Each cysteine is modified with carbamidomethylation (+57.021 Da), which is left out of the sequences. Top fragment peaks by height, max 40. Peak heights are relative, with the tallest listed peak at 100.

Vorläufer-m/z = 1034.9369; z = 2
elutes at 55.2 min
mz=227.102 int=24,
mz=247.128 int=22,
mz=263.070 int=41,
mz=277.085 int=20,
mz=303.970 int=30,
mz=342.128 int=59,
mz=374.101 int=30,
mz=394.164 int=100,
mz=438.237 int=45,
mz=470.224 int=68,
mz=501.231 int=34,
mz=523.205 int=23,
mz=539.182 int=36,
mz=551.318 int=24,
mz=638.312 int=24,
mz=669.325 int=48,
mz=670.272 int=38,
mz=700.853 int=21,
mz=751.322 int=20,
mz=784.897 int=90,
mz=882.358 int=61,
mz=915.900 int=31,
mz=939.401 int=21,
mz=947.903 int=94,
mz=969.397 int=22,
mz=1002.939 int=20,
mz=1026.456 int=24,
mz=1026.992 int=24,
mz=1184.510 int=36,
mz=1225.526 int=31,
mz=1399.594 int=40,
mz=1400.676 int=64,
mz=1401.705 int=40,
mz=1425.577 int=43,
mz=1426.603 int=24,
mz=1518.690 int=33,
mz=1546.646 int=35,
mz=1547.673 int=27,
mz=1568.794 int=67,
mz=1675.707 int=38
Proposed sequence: SSPEDKPAGGEESQFEM(+15.99)DI
Confidence: strong
Formula: C85H129N21O37S | Mass error: +0.7 ppm | Explained intensity: 48% | Bond coverage: 8 of 18 | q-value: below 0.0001 | Species: Bos taurus | Measured neutral mass: 2067.859 Da | Stretches of unproven order: P3-K6, P7-E12, S13-Q14
Fragment annotation: y2 at 247.128, internal-PED at 342.128, y3 at 394.164, internal-PEDK at 470.224, y4 at 523.205, internal-FEM(+15.99)D at 539.182, internal-PEDKPA at 638.312, y5 at 670.272, y17-CH4SO²⁺ at 915.900, y17-NH3²⁺ at 939.401, y17²⁺ at 947.903, b18²⁺ at 969.397, p-CH4SO²⁺ at 1002.939, b12 at 1184.510, b14 at 1399.594, y13 at 1425.577, b15 at 1546.646, b16 at 1675.707

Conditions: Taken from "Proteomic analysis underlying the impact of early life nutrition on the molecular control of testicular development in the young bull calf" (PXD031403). The sample was taken from Bos taurus. Sample conditions: material: testes parenchyma. The protease used was trypsin. Instrument: Q Exactive; fragmentation: HCD.